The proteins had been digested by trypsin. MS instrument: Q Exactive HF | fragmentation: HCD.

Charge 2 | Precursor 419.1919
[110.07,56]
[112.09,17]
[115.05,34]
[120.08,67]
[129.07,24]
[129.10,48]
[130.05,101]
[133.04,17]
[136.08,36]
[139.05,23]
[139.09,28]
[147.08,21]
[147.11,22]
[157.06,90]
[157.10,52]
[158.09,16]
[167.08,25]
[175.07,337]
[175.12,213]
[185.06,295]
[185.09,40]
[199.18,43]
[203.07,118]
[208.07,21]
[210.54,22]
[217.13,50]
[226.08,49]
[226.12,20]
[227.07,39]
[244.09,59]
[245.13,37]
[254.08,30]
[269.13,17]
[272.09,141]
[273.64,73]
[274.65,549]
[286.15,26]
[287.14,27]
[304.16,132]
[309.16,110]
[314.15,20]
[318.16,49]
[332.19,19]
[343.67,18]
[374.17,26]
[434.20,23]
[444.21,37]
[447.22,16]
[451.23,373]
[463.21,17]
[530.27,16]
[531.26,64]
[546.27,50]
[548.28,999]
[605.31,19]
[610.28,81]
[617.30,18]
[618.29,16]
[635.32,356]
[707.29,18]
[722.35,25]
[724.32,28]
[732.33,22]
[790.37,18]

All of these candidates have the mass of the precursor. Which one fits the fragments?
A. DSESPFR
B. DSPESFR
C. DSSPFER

C, i.e. DSSPFER. Match counts for b and y ions: 5 for A, 5 for B and 9 for C.

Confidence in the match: 0.99
Peak labels: immonium R-NH3 112.09; immonium F 120.08; int SP-CO 157.10; y1-NH3 158.09; int SP-H2O 167.08; a2 175.07; y1 175.12; b2-H2O 185.06; int SP 185.09; b2 203.07; int PF-CO 217.13; int PF 245.13; b3-H2O 272.09; y4++ 274.65; y2-H2O 286.15; y2-NH3 287.14; y2 304.16; y5-H2O++ 309.16; y5++ 318.16; int PFE 374.17; y3-NH3 434.20; y3 451.23; y4-H2O 530.27; y4-NH3 531.26; y4 548.28; y5-H2O 617.30; y5-NH3 618.29; y5 635.32; y6 722.35